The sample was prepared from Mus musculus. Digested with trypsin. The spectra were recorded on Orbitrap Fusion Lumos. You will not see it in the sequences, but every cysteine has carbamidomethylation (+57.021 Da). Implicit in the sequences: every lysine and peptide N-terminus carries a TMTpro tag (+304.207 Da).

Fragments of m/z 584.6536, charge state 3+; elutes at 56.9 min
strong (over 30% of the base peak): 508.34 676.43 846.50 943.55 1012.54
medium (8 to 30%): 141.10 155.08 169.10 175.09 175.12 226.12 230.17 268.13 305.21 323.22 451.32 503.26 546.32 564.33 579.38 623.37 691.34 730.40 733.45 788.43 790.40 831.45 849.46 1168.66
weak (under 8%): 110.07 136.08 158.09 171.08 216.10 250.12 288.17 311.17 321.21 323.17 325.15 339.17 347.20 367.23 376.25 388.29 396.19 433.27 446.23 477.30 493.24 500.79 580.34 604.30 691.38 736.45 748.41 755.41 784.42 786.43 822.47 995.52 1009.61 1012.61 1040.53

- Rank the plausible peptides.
  1. ATSPSTLVSTGPSSR 0.99

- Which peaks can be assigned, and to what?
  y1 175.12 | y4 446.23 | y5 503.26 | y6 604.30 | y7 691.34 | y8 790.40 | b1 376.25 | b2 477.30 | b3 564.33 | b5 748.41 | b6 849.46 | y1-NH3 158.09 | b3-H2O 546.32 | b5-H2O 730.40 | b6-H2O 831.45 | tag ion 305.21

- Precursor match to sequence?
  Theoretical m/z = 584.6535, thus error = +0.2 ppm.